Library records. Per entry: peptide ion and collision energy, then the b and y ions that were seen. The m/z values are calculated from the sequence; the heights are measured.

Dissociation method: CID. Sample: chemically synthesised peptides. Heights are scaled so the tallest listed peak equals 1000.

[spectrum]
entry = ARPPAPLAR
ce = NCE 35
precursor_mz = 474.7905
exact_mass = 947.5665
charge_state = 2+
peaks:
* 175.119 → 50 [y1]
* 211.629 → 410 [b4 2+]
* 228.146 → 270 [b2]
* 246.156 → 20 [y2]
* 312.695 → 20 [y6 2+]
* 352.216 → 20 [b7 2+]
* 359.240 → 30 [y3]
* 361.221 → 250 [y7 2+]
* 387.735 → 30 [b8 2+]
* 439.272 → 30 [y8 2+]
* 456.293 → 40 [y4]
* 493.288 → 40 [b5]
* 527.330 → 10 [y5]
* 624.383 → 30 [y6]
* 703.425 → 70 [b7]
* 721.436 → 1000 [y7]
* 774.462 → 100 [b8]

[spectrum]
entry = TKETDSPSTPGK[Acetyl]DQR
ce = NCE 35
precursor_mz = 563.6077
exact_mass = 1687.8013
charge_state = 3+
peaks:
* 303.178 → 60 [y2]
* 371.696 → 440 [y6 2+]
* 380.180 → 20 [b7 2+]
* 418.204 → 20 [y3]
* 422.220 → 60 [y7 2+]
* 423.696 → 10 [b8 2+]
* 460.240 → 20 [b4]
* 465.736 → 180 [y8 2+]
* 474.219 → 90 [b9 2+]
* 514.262 → 70 [y9 2+]
* 522.746 → 10 [b10 2+]
* 551.257 → 1000 [b11 2+]
* 557.778 → 10 [y10 2+]
* 575.267 → 20 [b5]
* 588.310 → 10 [y4]
* 636.309 → 20 [b12 2+]
* 645.331 → 40 [y5]
* 662.299 → 40 [b6]
* 693.823 → 40 [b13 2+]
* 730.337 → 10 [y13 2+]
* 742.384 → 310 [y6]
* 843.432 → 10 [y7]
* 846.384 → 30 [b8]
* 930.464 → 10 [y8]
* 947.432 → 170 [b9]

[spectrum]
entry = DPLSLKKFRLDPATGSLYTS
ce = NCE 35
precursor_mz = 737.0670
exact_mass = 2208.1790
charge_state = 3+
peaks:
* 370.161 → 10 [y3]
* 570.277 → 20 [y5]
* 599.869 → 60 [b10 2+]
* 654.382 → 20 [b6]
* 657.382 → 370 [b11 2+]
* 728.346 → 10 [y7]
* 791.951 → 30 [b14 2+]
* 820.462 → 20 [b15 2+]
* 863.978 → 100 [b16 2+]
* 896.436 → 90 [y9]
* 920.520 → 540 [b17 2+]
* 942.515 → 20 [y17 2+]
* 1002.052 → 1000 [b18 2+]
* 1052.575 → 90 [b19 2+]

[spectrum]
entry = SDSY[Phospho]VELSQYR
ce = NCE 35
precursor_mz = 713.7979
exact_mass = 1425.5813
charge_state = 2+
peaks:
* 290.098 → 20 [b3]
* 338.182 → 220 [y2]
* 466.241 → 270 [y3]
* 533.128 → 100 [b4]
* 553.273 → 1000 [y4]
* 569.252 → 20 [y8 2+]
* 612.768 → 330 [y9 2+]
* 632.196 → 200 [b5]
* 666.357 → 430 [y5]
* 670.282 → 40 [y10 2+]
* 761.239 → 210 [b6]
* 795.400 → 510 [y6]
* 874.323 → 540 [b7]
* 894.468 → 340 [y7]
* 961.355 → 130 [b8]
* 1089.414 → 130 [b9]
* 1137.498 → 70 [y8]
* 1224.530 → 30 [y9]
* 1252.477 → 160 [b10]

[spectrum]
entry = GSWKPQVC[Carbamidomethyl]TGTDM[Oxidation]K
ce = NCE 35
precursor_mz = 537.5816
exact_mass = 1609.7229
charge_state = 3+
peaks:
* 294.148 → 87 [y2]
* 334.650 → 87 [y6 2+]
* 342.677 → 87 [b6 2+]
* 392.211 → 174 [b7 2+]
* 414.665 → 217 [y7 2+]
* 459.235 → 87 [b4]
* 464.199 → 130 [y8 2+]
* 472.226 → 261 [b8 2+]
* 510.223 → 174 [y4]
* 522.750 → 261 [b9 2+]
* 528.228 → 261 [y9 2+]
* 567.244 → 348 [y5]
* 576.755 → 130 [y10 2+]
* 640.802 → 304 [y11 2+]
* 659.298 → 87 [b12 2+]
* 668.292 → 522 [y6]
* 684.346 → 174 [b6]
* 732.816 → 43 [b13 2+]
* 733.842 → 1000 [y12 2+]
* 783.415 → 174 [b7]
* 828.323 → 217 [y7]

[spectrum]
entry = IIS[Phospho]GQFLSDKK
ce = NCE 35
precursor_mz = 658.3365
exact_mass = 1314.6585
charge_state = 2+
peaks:
* 227.175 → 200 [b2]
* 275.208 → 1000 [y2]
* 369.213 → 50 [y6 2+]
* 390.235 → 120 [y3]
* 394.174 → 310 [b3]
* 433.243 → 650 [y7 2+]
* 451.195 → 40 [b4]
* 461.753 → 100 [y8 2+]
* 477.267 → 490 [y4]
* 545.252 → 1000 [y9 2+]
* 579.254 → 90 [b5]
* 585.284 → 150 [b10 2+]
* 590.351 → 310 [y5]
* 601.794 → 370 [y10 2+]
* 726.322 → 60 [b6]
* 737.419 → 420 [y6]
* 839.406 → 30 [b7]
* 865.478 → 30 [y7]
* 922.499 → 610 [y8]
* 926.438 → 40 [b8]
* 1041.465 → 530 [b9]
* 1089.498 → 430 [y9]
* 1169.560 → 80 [b10]

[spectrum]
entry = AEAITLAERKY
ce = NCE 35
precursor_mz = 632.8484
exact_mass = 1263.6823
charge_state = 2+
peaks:
* 201.087 → 240 [b2]
* 272.124 → 420 [b3]
* 310.176 → 70 [y2]
* 385.208 → 80 [b4]
* 390.224 → 20 [y6 2+]
* 440.748 → 160 [y7 2+]
* 466.277 → 320 [y3]
* 478.264 → 10 [b9 2+]
* 486.256 → 150 [b5]
* 497.290 → 150 [y8 2+]
* 532.809 → 740 [y9 2+]
* 542.311 → 50 [b10 2+]
* 595.320 → 260 [y4]
* 597.330 → 100 [y10 2+]
* 599.340 → 110 [b6]
* 666.357 → 660 [y5]
* 670.377 → 30 [b7]
* 779.441 → 470 [y6]
* 799.420 → 40 [b8]
* 880.489 → 1000 [y7]
* 955.521 → 150 [b9]
* 993.573 → 100 [y8]
* 1064.610 → 100 [y9]
* 1083.616 → 40 [b10]

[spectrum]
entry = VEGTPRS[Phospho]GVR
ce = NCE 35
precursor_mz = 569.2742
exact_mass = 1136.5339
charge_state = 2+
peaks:
* 331.209 → 20 [y3]
* 455.219 → 40 [y8 2+]
* 484.240 → 10 [b5]
* 498.207 → 30 [y4]
* 519.740 → 1000 [y9 2+]
* 751.361 → 20 [y6]

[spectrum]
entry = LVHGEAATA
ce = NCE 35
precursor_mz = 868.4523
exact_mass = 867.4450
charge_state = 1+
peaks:
* 350.219 → 110 [b3]
* 407.240 → 40 [b4]
* 519.241 → 30 [y6]
* 536.283 → 210 [b5]
* 607.320 → 480 [b6]
* 656.300 → 510 [y7]
* 678.357 → 1000 [b7]
* 755.368 → 20 [y8]
* 779.405 → 880 [b8]

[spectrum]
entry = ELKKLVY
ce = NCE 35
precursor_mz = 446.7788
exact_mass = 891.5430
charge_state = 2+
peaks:
* 182.081 → 1000 [y1]
* 356.242 → 250 [b6 2+]
* 382.257 → 1000 [y6 2+]
* 650.424 → 250 [y5]
* 711.476 → 500 [b6]

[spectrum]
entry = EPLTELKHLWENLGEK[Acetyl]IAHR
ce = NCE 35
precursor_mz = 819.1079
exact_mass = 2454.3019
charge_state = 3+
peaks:
* 312.178 → 110 [y2]
* 333.706 → 10 [y5 2+]
* 340.187 → 20 [b3]
* 383.215 → 210 [y3]
* 398.227 → 60 [y6 2+]
* 406.232 → 30 [b7 2+]
* 426.738 → 40 [y7 2+]
* 441.234 → 40 [b4]
* 474.761 → 50 [b8 2+]
* 483.280 → 120 [y8 2+]
* 496.299 → 220 [y4]
* 531.303 → 80 [b9 2+]
* 540.301 → 150 [y9 2+]
* 570.277 → 30 [b5]
* 604.823 → 70 [y10 2+]
* 624.343 → 100 [b10 2+]
* 666.405 → 340 [y5]
* 683.361 → 180 [b6]
* 688.864 → 210 [b11 2+]
* 697.862 → 360 [y11 2+]
* 745.886 → 150 [b12 2+]
* 754.404 → 410 [y12 2+]
* 795.447 → 390 [y6]
* 802.428 → 300 [b13 2+]
* 811.456 → 70 [b7]
* 822.934 → 140 [y13 2+]
* 830.938 → 30 [b14 2+]
* 852.469 → 1000 [y7]
* 886.981 → 500 [y14 2+]
* 895.460 → 60 [b15 2+]
* 943.523 → 610 [y15 2+]
* 948.515 → 70 [b8]
* 965.553 → 260 [y8]
* 980.512 → 90 [b16 2+]
* 1008.045 → 170 [y16 2+]
* 1037.054 → 160 [b17 2+]
* 1058.568 → 320 [y17 2+]
* 1061.599 → 60 [b9]
* 1072.573 → 130 [b18 2+]
* 1079.596 → 280 [y9]
* 1115.111 → 160 [y18 2+]
* 1141.102 → 120 [b19 2+]
* 1163.637 → 40 [y19 2+]
* 1208.638 → 220 [y10]
* 1247.678 → 50 [b10]
* 1376.721 → 60 [b11]
* 1394.718 → 130 [y11]
* 1490.764 → 70 [b12]
* 1507.802 → 10 [y12]

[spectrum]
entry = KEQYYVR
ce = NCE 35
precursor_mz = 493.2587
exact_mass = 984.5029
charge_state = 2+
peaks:
* 175.119 → 190 [y1]
* 258.145 → 60 [b2]
* 274.187 → 80 [y2]
* 275.137 → 20 [b4 2+]
* 300.661 → 10 [y4 2+]
* 356.669 → 30 [b5 2+]
* 364.690 → 10 [y5 2+]
* 386.203 → 40 [b3]
* 406.203 → 20 [b6 2+]
* 429.211 → 20 [y6 2+]
* 437.251 → 180 [y3]
* 549.267 → 20 [b4]
* 600.314 → 290 [y4]
* 712.330 → 60 [b5]
* 728.373 → 810 [y5]
* 811.398 → 140 [b6]
* 857.415 → 1000 [y6]

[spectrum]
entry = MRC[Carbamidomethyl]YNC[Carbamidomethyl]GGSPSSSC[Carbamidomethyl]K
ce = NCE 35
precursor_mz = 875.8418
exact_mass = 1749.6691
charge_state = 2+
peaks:
* 288.149 → 30 [b2]
* 307.143 → 50 [y2]
* 376.666 → 30 [y7 2+]
* 394.175 → 70 [y3]
* 405.177 → 40 [y8 2+]
* 448.180 → 20 [b3]
* 481.208 → 100 [y4]
* 543.699 → 30 [b9 2+]
* 568.240 → 50 [y5]
* 611.243 → 70 [b4]
* 635.742 → 50 [b11 2+]
* 665.292 → 600 [y6]
* 679.258 → 20 [b12 2+]
* 722.774 → 10 [b13 2+]
* 725.286 → 200 [b5]
* 752.324 → 100 [y7]
* 802.789 → 110 [b14 2+]
* 809.346 → 130 [y8]
* 810.322 → 80 [y14 2+]
* 866.367 → 1000 [y9]
* 885.316 → 50 [b6]
* 942.338 → 90 [b7]
* 999.359 → 150 [b8]
* 1026.398 → 140 [y10]
* 1086.391 → 720 [b9]
* 1140.441 → 90 [y11]
* 1183.444 → 20 [b10]
* 1270.476 → 130 [b11]
* 1303.504 → 30 [y12]
* 1357.508 → 120 [b12]
* 1444.540 → 120 [b13]
* 1463.535 → 70 [y13]
* 1604.571 → 50 [b14]

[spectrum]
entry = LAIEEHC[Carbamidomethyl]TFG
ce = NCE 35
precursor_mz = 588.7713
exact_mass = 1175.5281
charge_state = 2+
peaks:
* 185.128 → 74 [b2]
* 223.108 → 211 [y2]
* 298.213 → 84 [b3]
* 311.126 → 11 [y5 2+]
* 324.155 → 32 [y3]
* 347.182 → 32 [b6 2+]
* 375.647 → 21 [y6 2+]
* 427.255 → 84 [b4]
* 440.169 → 42 [y7 2+]
* 477.721 → 158 [b8 2+]
* 484.186 → 95 [y4]
* 496.711 → 421 [y8 2+]
* 532.229 → 221 [y9 2+]
* 551.255 → 1000 [b9 2+]
* 556.298 → 105 [b5]
* 621.245 → 84 [y5]
* 693.357 → 105 [b6]
* 750.288 → 189 [y6]
* 853.387 → 74 [b7]
* 879.330 → 295 [y7]
* 954.435 → 653 [b8]
* 992.414 → 305 [y8]
* 1063.451 → 32 [y9]